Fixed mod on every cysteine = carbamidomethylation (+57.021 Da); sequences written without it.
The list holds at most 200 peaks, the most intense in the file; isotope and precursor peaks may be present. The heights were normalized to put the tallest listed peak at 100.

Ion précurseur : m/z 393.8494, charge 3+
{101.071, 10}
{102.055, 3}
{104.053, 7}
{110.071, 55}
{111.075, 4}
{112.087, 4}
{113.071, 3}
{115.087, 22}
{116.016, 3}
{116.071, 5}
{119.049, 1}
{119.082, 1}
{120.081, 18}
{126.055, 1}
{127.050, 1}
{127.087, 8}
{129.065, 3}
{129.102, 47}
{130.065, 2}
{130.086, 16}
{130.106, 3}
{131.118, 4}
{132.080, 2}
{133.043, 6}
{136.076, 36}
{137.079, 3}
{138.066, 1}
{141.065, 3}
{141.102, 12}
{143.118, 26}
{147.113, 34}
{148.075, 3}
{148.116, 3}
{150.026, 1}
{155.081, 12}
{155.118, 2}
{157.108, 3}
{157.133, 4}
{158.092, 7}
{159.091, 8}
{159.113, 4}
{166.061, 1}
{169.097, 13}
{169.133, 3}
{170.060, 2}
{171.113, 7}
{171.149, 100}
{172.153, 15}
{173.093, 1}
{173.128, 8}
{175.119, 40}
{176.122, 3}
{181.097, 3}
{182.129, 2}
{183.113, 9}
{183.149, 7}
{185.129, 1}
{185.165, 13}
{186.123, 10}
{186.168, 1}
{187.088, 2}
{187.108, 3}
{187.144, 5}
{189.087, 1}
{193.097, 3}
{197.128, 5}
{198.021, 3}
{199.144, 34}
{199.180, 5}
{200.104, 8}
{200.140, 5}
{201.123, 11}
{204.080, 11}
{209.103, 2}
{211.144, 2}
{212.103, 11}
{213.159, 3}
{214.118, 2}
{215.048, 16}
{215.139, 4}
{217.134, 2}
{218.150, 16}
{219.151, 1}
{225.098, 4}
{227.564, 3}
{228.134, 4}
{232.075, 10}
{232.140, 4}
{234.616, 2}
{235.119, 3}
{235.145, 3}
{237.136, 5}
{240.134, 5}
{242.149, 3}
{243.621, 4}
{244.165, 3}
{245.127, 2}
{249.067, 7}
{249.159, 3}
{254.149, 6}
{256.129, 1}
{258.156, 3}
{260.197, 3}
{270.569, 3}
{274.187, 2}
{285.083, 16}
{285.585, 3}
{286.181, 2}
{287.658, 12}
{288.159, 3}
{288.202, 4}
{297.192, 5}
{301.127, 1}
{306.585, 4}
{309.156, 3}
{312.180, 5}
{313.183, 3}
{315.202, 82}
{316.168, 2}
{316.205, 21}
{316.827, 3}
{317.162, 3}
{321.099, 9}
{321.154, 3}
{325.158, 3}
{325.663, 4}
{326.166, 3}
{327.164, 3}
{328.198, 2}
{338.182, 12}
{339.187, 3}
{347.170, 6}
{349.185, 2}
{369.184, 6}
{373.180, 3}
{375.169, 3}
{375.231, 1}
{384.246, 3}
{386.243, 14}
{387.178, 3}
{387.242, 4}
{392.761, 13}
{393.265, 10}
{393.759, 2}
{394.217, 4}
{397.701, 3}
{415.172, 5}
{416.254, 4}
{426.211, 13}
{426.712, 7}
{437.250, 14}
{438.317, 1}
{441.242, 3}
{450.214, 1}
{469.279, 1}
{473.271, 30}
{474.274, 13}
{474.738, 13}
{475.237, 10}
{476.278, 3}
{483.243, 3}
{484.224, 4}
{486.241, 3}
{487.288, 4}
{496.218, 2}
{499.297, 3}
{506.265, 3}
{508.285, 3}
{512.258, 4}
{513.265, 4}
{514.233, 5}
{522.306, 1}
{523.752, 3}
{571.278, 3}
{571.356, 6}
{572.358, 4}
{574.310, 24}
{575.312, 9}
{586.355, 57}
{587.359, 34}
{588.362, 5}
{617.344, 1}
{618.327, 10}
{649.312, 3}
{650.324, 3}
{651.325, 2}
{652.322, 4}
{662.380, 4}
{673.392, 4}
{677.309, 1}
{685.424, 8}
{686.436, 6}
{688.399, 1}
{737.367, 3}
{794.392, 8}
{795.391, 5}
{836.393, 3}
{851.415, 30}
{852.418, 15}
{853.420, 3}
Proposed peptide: ACPGGYHVYR
Confidence: 99%
Formula: C52H74N16O14S | Monoisotopic mass: 1178.5291 Da | Share of listed intensity explained: 25% | Backbone bonds with an ion: 8 of 9 | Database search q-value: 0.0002 | From protein: Pancreatic secretory granule membrane major glycoprotein GP2 (GP2, P55259) | Protein positions: 156-165 | Organism: Homo sapiens
Marked peaks: 110.071 -> H immonium | 111.075 -> H immonium iso1 | 112.087 -> R-NH3 immonium | 133.043 -> C(cam) immonium | 136.076 -> Y immonium | 137.079 -> Y immonium iso1 | 157.108 -> y1-H2O+ | 158.092 -> y1-NH3+ | 175.119 -> y1+ | 176.122 -> y1+ iso1 | 204.080 -> a2+ | 212.103 -> int PGG | 232.075 -> b2+ | 287.658 -> y4++ | 288.159 -> y4++ iso1 | 316.827 -> y8+++ | 317.162 -> y8+++ iso1 | 321.154 -> y2-NH3+ | 338.182 -> y2+ | 339.187 -> y2+ iso1 | 397.701 -> y6++ | 415.172 -> int GGYH | 426.211 -> y7++ | 426.712 -> y7++ iso1 | 437.250 -> y3+ | 474.738 -> y8++ | 475.237 -> y8++ iso1 | 574.310 -> y4+ | 575.312 -> y4+ iso1 | 737.367 -> y5+ | 794.392 -> y6+ | 795.391 -> y6+ iso1 | 851.415 -> y7+ | 852.418 -> y7+ iso1 | 853.420 -> y7+ iso2

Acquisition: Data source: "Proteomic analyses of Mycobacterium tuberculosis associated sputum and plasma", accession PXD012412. Organisms in this study: Mycobacterium tuberculosis and Homo sapiens. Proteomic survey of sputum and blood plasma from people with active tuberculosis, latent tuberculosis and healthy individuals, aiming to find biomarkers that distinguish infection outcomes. The sample: extract: FASP tryptic digest. Digestion protease: trypsin. MS2 spectra: HCD, acquired on Q Exactive.